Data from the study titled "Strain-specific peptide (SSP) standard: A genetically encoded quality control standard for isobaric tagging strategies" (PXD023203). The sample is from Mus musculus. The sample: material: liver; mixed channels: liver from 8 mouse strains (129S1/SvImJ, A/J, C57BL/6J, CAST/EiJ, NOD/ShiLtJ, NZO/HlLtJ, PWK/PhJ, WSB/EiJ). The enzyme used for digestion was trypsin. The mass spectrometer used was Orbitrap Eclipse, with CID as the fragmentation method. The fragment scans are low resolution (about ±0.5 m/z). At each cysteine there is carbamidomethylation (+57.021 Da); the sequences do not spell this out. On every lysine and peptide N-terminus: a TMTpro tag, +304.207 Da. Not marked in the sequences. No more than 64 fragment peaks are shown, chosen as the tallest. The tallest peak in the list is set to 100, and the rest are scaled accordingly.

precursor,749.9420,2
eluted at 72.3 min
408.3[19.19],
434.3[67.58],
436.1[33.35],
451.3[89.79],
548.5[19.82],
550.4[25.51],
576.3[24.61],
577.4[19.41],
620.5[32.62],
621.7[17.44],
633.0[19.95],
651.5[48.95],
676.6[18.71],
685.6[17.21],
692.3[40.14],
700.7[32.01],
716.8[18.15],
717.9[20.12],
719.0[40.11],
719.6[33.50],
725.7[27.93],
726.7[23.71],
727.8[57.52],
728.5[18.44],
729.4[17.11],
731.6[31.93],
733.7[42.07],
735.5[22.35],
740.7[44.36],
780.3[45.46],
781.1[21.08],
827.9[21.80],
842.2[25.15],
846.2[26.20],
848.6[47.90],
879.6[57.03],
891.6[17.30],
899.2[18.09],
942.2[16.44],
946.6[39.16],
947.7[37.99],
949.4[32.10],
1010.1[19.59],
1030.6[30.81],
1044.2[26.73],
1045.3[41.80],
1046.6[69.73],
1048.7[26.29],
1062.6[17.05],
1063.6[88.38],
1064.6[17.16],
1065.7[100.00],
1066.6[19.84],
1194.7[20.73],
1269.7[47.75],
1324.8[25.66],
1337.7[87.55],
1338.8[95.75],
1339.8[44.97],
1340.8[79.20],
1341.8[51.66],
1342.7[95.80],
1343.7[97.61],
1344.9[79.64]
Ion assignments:
  451.3 y(1) +K
  550.4 y(2) +V
  651.5 y(3) +T
  780.3 y(4) +E
  879.6 y(5) +V
  1065.7 y(6) +W
  434.3 b(1) +E
  620.5 b(2) +W
  719.6 b(3) +V
  848.6 b(4) +E
  949.4 b(5) +T
  1048.7 b(6) +V
  740.7 precursor-H2O++
  621.7 b(2) iso1
  1066.6 y(6) iso1
Peptide call: EWVETVK
Chance of being right: 99%
Modifications: only the fixed ones; Formula: C57[13C]14H113N11[15N]4O19; Explained intensity: 27%; Cleavages seen: 6 of 6; Observed mass: 1497.869 Da